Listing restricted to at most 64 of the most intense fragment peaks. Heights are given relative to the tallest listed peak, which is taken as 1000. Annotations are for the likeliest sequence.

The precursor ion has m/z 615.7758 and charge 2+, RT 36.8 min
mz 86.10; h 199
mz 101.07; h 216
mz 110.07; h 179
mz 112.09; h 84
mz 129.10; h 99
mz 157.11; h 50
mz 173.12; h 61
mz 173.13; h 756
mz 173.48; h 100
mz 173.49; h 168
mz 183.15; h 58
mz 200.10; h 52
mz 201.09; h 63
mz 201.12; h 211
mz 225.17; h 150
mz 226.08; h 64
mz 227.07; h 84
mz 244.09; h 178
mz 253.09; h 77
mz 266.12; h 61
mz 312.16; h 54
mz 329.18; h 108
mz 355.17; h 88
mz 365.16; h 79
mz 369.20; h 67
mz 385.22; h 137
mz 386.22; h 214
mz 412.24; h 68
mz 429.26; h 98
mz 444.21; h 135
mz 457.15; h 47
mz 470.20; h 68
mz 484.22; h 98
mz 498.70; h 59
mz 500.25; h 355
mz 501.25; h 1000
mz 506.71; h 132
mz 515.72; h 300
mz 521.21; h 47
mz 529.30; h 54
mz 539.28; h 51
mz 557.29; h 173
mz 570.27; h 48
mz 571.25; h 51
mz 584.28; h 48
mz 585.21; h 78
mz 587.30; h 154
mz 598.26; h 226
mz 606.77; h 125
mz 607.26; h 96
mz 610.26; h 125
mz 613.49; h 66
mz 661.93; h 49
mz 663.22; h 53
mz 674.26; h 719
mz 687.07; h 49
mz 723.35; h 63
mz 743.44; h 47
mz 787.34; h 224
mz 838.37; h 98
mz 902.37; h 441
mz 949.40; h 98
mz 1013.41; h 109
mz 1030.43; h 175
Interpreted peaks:
  86.10 immonium L/I
  101.07 immonium Q
  110.07 immonium H
  173.13 a2
  200.10 y2-H2O
  201.09 y2-NH3
  201.12 b2
  244.09 int QD
  253.09 int DH
  266.12 int HQ
  312.16 b3-NH3
  329.18 b3
  355.17 y3
  444.21 b4
  457.15 int GM[Oxidation]DH
  470.20 y4
  498.70 b9-NH3²⁺
  506.71 y9-H2O²⁺
  515.72 y9²⁺
  529.30 a5
  539.28 b5-H2O
  557.29 b5
  571.25 b10²⁺
  606.77 parent-H2O²⁺
  607.26 parent-NH3²⁺
  610.26 y6-CH4SO
  674.26 y6
  723.35 y7-CH4SO
  787.34 y7
  838.37 y8-CH4SO
  902.37 y8
  1013.41 y9-NH3
  1030.43 y9
Match: SLQDIGM[Oxidation]DHQA
Reliability: confident
PTMs: oxidation on M7
Monoisotopic mass: 1229.5347 Da
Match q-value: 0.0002
Protein match: Nucleobindin-2 (NUCB2, P80303)
Location: 124-134
Organism: Homo sapiens
Neutral mass: 1229.537 Da
Order not fixed by the main ion series: S1-L2, G6-M7, H9-Q10

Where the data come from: This one is from Homo sapiens. Protease digestion: not performed. Instrument and fragmentation method: Orbitrap Fusion, HCD.